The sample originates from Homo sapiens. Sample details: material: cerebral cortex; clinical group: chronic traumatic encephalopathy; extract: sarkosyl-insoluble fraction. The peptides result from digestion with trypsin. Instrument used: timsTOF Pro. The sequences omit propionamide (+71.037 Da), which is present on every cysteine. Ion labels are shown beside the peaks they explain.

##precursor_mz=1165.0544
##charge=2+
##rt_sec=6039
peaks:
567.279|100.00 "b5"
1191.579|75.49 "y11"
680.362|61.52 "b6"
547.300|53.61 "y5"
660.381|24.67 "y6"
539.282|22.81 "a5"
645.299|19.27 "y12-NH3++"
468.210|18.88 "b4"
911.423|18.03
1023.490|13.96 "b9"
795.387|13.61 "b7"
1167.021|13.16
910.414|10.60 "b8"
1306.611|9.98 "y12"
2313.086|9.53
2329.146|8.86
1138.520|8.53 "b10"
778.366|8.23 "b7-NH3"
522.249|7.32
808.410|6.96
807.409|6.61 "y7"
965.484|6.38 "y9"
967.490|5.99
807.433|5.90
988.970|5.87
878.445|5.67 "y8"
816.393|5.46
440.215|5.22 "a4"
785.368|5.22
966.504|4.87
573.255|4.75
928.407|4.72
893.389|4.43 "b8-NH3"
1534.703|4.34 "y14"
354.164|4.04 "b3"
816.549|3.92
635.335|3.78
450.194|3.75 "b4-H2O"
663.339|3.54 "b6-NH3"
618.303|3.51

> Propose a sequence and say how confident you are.
[Gln->pyro-Glu]-QLENVLDDLDPESAM[Oxidation]LPAGFR (prob. 0.99)